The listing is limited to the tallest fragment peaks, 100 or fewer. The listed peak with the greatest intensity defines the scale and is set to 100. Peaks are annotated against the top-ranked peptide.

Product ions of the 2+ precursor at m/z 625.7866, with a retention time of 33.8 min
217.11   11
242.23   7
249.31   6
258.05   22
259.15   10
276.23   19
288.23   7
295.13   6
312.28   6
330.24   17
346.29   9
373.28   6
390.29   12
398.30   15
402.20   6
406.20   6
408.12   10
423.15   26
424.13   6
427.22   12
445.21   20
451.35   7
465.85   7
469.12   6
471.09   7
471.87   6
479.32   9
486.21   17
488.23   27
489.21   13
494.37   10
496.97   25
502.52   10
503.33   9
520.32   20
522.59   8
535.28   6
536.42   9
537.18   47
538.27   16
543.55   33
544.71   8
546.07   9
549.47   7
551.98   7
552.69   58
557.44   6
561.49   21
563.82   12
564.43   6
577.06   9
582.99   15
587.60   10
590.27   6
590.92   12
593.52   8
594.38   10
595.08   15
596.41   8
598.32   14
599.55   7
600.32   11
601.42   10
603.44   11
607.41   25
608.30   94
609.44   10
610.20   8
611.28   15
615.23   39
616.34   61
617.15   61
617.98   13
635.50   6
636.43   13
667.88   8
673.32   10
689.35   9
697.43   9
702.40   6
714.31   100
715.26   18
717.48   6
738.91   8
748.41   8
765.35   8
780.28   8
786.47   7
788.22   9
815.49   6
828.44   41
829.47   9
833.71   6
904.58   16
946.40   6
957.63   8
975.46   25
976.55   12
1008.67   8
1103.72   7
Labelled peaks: y_2 +QE at 276.23, y_3 +F at 423.15, y_4 +N at 537.18, y_6 +EV at 765.35, b_4 at 486.21, b_5 +E at 615.23, b_6 +V at 714.31, b_7 +N at 828.44, b_8 +F at 975.46, b_9^2 +Q at 552.69, y_2-H2O at 258.05, b_4-NH3 at 469.12, b_5-NH3 at 598.32, a_3 at 330.24, precursor-H2O^2 at 617.15, y_3 iso1 at 424.13, y_4 iso1 at 538.27, b_6 iso1 at 715.26, b_7 iso1 at 829.47, b_8 iso1 at 976.55
Best match: NKDQEVNFQE, 99%
Modifications: none | Theoretical neutral mass: 1249.5575 Da | Protein: Protein S100-A6 (S100A6, P06703) | Measured neutral mass: 1249.559 Da | Specificity: one end was not made by the enzyme | Order taken from the database: N1-Q4

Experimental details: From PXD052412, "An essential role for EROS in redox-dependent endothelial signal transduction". Taxonomy: Homo sapiens. Conditions of this sample: strain: HUVEC; material: cells. Cleaved with trypsin. Spectra were recorded on LTQ Orbitrap Elite using CID fragmentation. MS2 resolution: low (0.5 m/z tolerance).